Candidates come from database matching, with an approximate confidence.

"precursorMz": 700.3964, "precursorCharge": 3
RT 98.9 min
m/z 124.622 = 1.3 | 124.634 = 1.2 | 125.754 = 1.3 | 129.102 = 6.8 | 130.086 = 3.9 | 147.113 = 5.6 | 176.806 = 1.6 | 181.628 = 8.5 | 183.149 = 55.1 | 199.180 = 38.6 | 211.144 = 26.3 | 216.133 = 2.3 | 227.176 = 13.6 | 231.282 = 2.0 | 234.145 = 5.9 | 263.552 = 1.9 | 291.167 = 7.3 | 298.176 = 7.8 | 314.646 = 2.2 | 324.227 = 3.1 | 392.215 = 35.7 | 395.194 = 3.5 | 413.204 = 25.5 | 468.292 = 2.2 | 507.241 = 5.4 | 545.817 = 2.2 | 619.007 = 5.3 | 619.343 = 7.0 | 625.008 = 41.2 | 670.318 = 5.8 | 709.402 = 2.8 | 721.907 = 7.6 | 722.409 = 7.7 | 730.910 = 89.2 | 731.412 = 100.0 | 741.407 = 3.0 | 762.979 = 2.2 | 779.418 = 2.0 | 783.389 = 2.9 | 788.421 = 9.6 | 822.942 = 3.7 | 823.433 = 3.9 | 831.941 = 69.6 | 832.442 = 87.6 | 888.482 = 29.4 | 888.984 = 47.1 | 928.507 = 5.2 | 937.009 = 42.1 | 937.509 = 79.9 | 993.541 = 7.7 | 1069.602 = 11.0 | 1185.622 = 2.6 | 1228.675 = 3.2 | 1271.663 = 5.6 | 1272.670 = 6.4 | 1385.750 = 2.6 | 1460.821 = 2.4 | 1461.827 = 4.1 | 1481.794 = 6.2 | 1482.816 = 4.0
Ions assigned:
  147.113 y1
  234.145 y2
  291.167 y3
  392.215 y4
  507.241 y5
  783.389 y7
  1460.821 y13
  730.910 y13^2
  788.421 y14^2
  831.941 y15^2
  888.482 y16^2
  937.009 y17^2
  625.008 y17^3
  227.176 b2
  324.227 b3
  129.102 y1-18
  130.086 y1-17
  216.133 y2-18
  721.907 y13-18^2
  779.418 y14-18^2
  822.942 y15-18^2
  823.433 y15-17^2
  199.180 a2
  183.149 LP-28 internal
  211.144 LP internal
  298.176 PLS internal
  413.204 PLSD internal
  468.292 PTLR internal
  722.409 y13-18^2+i
  731.412 y13^2+i
  832.442 y15^2+i
  888.984 y16^2+i
  937.509 y17^2+i
  1461.827 y13+i
Match: LLPLSDPTLRPLIYDTGSK, high
Modified residues: none | Molecular formula: C96H159N23O29 | Calculated mass: 2098.1674 Da | Backbone bonds with an ion: 11 of 18 | Measured neutral mass: 2098.167 Da

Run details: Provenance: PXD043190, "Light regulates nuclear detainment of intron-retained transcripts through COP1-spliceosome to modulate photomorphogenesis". Sample species: Arabidopsis thaliana. Experimental condition: genotype: DCS3 overexpression (HA tag); treatment: immunoprecipitation bait DCS3 (HA tag). Protease: trypsin. The instrument was Orbitrap Fusion, and the fragmentation method was HCD.